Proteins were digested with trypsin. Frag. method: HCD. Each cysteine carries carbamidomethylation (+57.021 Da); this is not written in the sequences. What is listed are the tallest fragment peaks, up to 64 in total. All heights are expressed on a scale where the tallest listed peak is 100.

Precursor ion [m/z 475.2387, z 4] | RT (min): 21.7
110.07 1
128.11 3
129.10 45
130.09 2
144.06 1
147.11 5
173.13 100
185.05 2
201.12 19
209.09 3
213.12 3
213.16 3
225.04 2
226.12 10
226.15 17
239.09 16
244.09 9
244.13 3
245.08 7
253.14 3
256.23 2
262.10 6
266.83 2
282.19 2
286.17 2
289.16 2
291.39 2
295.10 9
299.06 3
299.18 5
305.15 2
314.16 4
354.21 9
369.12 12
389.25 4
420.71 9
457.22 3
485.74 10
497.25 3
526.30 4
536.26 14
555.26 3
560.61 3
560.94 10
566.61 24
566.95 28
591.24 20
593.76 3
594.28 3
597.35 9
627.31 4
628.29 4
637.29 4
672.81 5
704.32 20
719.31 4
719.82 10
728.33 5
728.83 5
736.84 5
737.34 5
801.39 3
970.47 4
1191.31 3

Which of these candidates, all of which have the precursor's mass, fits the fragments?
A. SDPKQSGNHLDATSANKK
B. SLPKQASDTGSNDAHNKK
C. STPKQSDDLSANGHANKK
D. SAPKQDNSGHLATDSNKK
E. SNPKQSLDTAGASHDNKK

B, which is SLPKQASDTGSNDAHNKK.

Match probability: 99%
Fragment assignments:
110.07 → Imm-H
129.10 → y1-H2O+
130.09 → y1-NH3+
147.11 → y1+
173.13 → a2+
201.12 → b2+
226.15 → int(PK)
299.18 → y5++
305.15 → y8+++
354.21 → int(PKQ)
389.25 → y3+
485.74 → y9++
526.30 → y4+
536.26 → y10++
566.61 → y16+++
566.95 → y16+++ 13C
597.35 → y5+
627.31 → int(PKQASD)
628.29 → y12-H2O++
637.29 → y12++
672.81 → y13++
728.33 → y14-NH3++
728.83 → y14-NH3++ 13C
736.84 → y14++
737.34 → y14++ 13C
970.47 → y9+